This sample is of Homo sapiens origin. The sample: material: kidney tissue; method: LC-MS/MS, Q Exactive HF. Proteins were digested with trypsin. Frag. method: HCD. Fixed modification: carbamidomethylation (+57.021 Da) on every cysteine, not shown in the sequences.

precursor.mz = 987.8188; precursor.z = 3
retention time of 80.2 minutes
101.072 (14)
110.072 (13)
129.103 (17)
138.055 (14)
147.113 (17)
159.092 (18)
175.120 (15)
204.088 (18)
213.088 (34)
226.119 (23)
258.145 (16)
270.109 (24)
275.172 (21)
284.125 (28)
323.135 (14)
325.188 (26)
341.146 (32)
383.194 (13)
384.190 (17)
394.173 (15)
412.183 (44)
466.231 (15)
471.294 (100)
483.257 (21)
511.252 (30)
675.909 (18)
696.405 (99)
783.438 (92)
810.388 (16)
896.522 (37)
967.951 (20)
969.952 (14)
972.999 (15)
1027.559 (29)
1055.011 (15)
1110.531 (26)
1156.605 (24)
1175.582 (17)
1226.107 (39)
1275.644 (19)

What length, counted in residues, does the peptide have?
Its length is 27 residues.

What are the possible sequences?
AGPDAVTLQAVTHDNEWEMLSPQPVQK [99%]

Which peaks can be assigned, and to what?
147.113	y1 +K
275.172	y2 +Q
471.294	y4 +PV
696.405	y6 +PQ
783.438	y7 +S
896.522	y8 +L
1027.559	y9 +M
1156.605	y10 +E
969.952	y16++
1055.011	y18++ +AV
1175.582	y20++ +LQ
1226.107	y21++ +T
1275.644	y22++ +V
226.119	b3 +AGP
341.146	b4 +D
412.183	b5 +A
511.252	b6 +V
810.388	b16++
967.951	b18++ +WE
129.103	y1-H2O
258.145	y2-NH3
1110.531	y19-NH3++
323.135	b4-H2O
394.173	b5-H2O
101.072	a2
384.190	a5
483.257	a6
213.088	int(PD)
270.109	int(GPD)
284.125	int(PDA)
325.188	int(QPV)
383.194	int(PDAV)
110.072	immonium H
159.092	immonium W